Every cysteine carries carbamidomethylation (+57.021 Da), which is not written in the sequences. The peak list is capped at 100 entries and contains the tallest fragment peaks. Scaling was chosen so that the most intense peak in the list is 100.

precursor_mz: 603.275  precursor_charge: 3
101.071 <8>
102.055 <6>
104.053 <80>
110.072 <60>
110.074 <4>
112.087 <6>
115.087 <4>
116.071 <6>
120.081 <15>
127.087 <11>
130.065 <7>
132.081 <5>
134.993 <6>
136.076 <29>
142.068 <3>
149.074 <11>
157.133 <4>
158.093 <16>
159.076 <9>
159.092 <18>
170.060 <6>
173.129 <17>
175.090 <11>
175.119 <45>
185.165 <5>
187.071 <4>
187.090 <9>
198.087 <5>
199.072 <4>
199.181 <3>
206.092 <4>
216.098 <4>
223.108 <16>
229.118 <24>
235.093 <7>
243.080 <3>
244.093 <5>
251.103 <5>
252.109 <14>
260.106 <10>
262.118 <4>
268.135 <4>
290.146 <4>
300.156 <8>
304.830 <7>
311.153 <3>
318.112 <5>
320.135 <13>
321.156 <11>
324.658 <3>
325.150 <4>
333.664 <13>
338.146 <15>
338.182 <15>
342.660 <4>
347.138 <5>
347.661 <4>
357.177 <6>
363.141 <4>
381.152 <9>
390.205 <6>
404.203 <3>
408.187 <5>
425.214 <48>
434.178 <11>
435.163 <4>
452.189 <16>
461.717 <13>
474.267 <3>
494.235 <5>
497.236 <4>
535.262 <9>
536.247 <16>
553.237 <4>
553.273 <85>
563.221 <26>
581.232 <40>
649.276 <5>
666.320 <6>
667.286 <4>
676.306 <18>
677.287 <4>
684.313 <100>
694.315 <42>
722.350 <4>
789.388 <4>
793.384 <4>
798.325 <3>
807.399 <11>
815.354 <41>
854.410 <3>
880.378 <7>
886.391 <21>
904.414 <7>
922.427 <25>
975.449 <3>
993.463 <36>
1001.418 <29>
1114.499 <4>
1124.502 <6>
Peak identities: 175.119 = y1 +R, 338.182 = y2 +Y, 425.214 = y3 +S, 553.273 = y4 +Q, 684.313 = y5 +M, 342.660 = y5(2+), 815.354 = y6 +M, 886.391 = y7 +A, 1001.418 = y8 +D, 1114.499 = y9 +L, 338.146 = b3 +EAH, 452.189 = b4 +N, 581.232 = b5 +E, 694.315 = b6 +L, 347.661 = b6(2+), 807.399 = b7 +L, 404.203 = b7(2+), 922.427 = b8 +D, 461.717 = b8(2+), 993.463 = b9 +A, 497.236 = b9(2+), 1124.502 = b10 +M, 158.093 = y1-NH3, 321.156 = y2-NH3, 535.262 = y4-H2O, 536.247 = y4-NH3, 268.135 = y4-H2O(2+), 667.286 = y5-NH3, 798.325 = y6-NH3, 320.135 = b3-H2O, 434.178 = b4-H2O, 435.163 = b4-NH3, 563.221 = b5-H2O, 676.306 = b6-H2O, 677.287 = b6-NH3, 789.388 = b7-H2O, 904.414 = b8-H2O, 975.449 = b9-H2O, 102.055 = a1, 553.237 = a5, 666.320 = a6, 159.076 = int(DA-CO), 187.071 = int(DA), 198.087 = int(QS-H2O), 216.098 = int(QS), 223.108 = int(SY-CO), 229.118 = int(LD), 244.093 = int(NE), 251.103 = int(SY), 252.109 = int(HN), 260.106 = int(MQ), 300.156 = int(LDA), 318.112 = int(DAM), 347.138 = int(MQS), 357.177 = int(NEL), 363.141 = int(HNE-H2O), 381.152 = int(HNE), 494.235 = int(HNEL), 101.071 = imm(Q), 104.053 = imm(M), 110.072 = imm(H), 112.087 = imm(R-NH3), 136.076 = imm(Y)
Candidates, best first:
#1 EAHNELLDAMMQSYR	0.99
Mods: none
Formula: C75H118N22O26S2
Backbone bonds with an ion: 12 of 14
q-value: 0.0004
Protein match: Adenylate cyclase (cyaA, Q8XAP1)
Position in protein: 381-395
Residues the ladder does not order: E1-H3

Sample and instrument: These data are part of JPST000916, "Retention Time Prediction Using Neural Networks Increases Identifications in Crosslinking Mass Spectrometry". The sample under study is from Escherichia coli. E. coli K-12 lysate SEC-fractionated, crosslinked with DSS, pooled, reduced/alkylated, LysC/trypsin digested, SCX and hSAX fractionated; nano-RP C18 50 cm LC, Q Exactive HF (or Fusion Lumos), top10 stepped-HCD, precursors z=3-6. Recorded for this sample: strain: K-12 BW25113; material: cell lysate (soluble high molecular weight proteome); treatment: crosslinked with disuccinimidyl suberate; extract: SEC fractions pooled, SCX and hSAX fractionation; fraction: SCX 18, hSAX 10. The digesting enzyme was trypsin.